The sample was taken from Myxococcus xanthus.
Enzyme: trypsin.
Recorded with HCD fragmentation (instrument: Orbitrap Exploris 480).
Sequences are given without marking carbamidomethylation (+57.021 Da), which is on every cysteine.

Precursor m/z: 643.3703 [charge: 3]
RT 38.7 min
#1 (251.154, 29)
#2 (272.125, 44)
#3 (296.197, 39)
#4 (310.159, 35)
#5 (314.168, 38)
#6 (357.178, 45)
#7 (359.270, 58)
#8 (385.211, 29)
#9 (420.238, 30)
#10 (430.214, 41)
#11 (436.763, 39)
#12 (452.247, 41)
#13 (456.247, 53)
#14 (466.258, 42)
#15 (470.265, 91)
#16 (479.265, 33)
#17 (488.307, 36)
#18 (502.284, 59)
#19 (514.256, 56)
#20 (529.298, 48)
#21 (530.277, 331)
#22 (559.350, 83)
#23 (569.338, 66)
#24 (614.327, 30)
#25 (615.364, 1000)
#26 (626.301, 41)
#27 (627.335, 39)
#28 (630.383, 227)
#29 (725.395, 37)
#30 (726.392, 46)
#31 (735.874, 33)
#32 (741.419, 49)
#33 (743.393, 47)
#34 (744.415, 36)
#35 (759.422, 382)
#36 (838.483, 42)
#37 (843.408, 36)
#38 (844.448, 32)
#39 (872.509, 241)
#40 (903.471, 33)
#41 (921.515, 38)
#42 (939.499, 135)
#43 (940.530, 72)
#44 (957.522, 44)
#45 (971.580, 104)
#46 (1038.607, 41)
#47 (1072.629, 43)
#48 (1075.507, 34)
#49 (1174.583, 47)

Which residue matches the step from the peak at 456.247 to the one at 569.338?
Peak-to-peak difference 113.091; matches leucine or isoleucine (L/I), residue mass 113.084.

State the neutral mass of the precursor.
Applying (m/z − 1.00728) × 3 yields 1927.089 Da.

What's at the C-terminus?
K (lysine).

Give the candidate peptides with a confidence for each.
IVDQLSSLTVLEAAELVK (confident)

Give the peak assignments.
y7 (759.422) | y8 (872.509) | y6 (630.383) | b9-H2O (939.499) | y9 (971.580) | y5 (559.350) | b5 (569.338) | y3 (359.270) | b4 (456.247) | y7-H2O (741.419) | b7 (743.393) | int. DQL (357.178) | int. EAA (272.125) | b9 (957.522) | y10 (1072.629) | b8-H2O (838.483) | y8++ (436.763) | b7-H2O (725.395) | y4 (488.307) | int. LEAA (385.211)

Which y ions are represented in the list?
y3, y4, y5, y6, y7, y8, y9 and y10.

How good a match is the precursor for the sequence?
Theoretical m/z = 643.3699, thus error = +0.7 ppm.